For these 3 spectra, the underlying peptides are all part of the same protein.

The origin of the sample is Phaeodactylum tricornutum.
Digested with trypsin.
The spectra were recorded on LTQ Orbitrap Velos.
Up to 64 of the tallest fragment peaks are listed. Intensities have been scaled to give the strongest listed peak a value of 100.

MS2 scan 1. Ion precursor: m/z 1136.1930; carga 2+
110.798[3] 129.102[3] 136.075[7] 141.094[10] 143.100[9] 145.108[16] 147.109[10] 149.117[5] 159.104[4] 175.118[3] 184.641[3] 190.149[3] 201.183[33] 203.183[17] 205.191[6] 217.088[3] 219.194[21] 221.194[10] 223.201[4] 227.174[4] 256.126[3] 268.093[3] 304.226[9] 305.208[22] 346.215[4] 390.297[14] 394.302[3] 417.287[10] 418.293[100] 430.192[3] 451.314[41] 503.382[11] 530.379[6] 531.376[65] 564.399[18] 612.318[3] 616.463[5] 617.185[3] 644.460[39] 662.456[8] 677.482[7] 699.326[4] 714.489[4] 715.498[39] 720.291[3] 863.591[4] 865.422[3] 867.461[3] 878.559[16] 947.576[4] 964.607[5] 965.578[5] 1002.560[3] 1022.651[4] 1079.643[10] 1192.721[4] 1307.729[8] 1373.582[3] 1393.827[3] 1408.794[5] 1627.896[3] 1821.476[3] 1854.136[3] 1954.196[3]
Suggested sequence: [iTRAQ8plex]-LLLAYSGGLDTSVILK[iTRAQ8plex] 0.99
Marked peaks:
ion	m/z
y1	451.314
y2	564.399
y3	677.482
y5	863.591
y11	1393.827
y13	1627.896
b1	418.293
b2	531.376
b3	644.460
b4	715.498
b5	878.559
b6	965.578
b8	1079.643
b9	1192.721
b10	1307.729
b11	1408.794
b6-H2O	947.576
a1	390.297
a2	503.382
a3	616.463
LL internal	227.174
imm(Y)	136.075
cleaved tag	305.208

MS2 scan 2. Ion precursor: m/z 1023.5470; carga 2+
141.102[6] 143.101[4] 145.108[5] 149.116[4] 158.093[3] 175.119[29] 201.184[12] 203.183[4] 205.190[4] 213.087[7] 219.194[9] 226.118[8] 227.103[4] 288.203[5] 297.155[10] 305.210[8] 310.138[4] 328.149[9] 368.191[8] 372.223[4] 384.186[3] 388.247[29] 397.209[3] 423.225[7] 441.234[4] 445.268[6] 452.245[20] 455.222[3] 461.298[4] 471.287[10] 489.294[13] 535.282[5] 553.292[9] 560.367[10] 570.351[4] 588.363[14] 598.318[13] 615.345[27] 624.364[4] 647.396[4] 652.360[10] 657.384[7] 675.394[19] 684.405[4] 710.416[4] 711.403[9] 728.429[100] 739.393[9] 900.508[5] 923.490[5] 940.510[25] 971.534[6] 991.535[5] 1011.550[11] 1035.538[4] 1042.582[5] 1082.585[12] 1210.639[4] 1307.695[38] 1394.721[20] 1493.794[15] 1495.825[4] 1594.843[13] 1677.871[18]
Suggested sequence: [iTRAQ8plex]-M[Oxidation]TVSPQAAPDLPETIR 0.99
Marked peaks:
ion	m/z
y1	175.119
y2	288.203
y5	615.345
y6	728.429
y8	940.510
y9	1011.550
y10	1082.585
y11	1210.639
y12	1307.695
y13	1394.721
y14	1493.794
y15	1594.843
b1	452.245
b2	553.292
b3	652.360
b4	739.393
b7	1035.538
y1-NH3	158.093
y3-NH3	372.223
y5-NH3	598.318
y6-H2O	710.416
y6-NH3	711.403
y8-NH3	923.490
b2-CH4SO	489.294
b2-H2O	535.282
b3-CH4SO	588.363
b4-CH4SO	675.394
b6-CH4SO	900.508
b8-CH4SO	1042.582
a3	624.364
PD internal	213.087
PQ internal	226.118
PE internal	227.103
PQA internal	297.155
PET-H2O internal	310.138
PET internal	328.149
PQAA internal	368.191
SPQA internal	384.186
APDL internal	397.209
PDLP internal	423.225
LPET internal	441.234
cleaved tag	305.210

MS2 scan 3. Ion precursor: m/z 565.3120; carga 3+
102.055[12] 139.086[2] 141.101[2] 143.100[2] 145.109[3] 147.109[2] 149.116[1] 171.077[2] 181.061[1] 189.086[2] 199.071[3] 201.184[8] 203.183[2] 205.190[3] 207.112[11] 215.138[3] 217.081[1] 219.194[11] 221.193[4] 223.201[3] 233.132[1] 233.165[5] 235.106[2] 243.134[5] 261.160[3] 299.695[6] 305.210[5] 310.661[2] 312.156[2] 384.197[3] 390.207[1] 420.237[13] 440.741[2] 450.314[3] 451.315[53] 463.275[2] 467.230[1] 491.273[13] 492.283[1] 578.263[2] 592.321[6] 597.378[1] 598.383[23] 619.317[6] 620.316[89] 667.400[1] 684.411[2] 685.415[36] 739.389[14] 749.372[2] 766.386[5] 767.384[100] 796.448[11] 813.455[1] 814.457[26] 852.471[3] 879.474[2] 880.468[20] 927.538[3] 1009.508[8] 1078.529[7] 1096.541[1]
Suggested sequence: [iTRAQ8plex]-DAEFIESFK[iTRAQ8plex] 0.99
Marked peaks:
ion	m/z
y1	451.315
y2	598.383
y2^2	299.695
y3	685.415
y4	814.457
y5	927.538
b1	420.237
b2	491.273
b3	620.316
b4	767.384
b5	880.468
b6	1009.508
b7	1096.541
y3-H2O	667.400
y4-H2O	796.448
b4-H2O	749.372
b7-H2O	1078.529
a2	463.275
a3	592.321
a4	739.389
a5	852.471
ES-CO internal	189.086
ES-H2O internal	199.071
SF-CO internal	207.112
IE-CO internal	215.138
ES internal	217.081
FI-CO internal	233.165
SF internal	235.106
IE internal	243.134
FI internal	261.160
imm(E)	102.055
cleaved tag	305.210

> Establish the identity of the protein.
Argininosuccinate synthase (PTTT1_LOCUS7083, A0A8J9SPG7).

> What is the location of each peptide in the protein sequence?
LLLAYSGGLDTSVILK (8-23), DAEFIESFK (149-157), MTVSPQAAPDLPETIR (211-226).

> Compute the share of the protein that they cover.
Out of 418 residues, 41; that is 10%.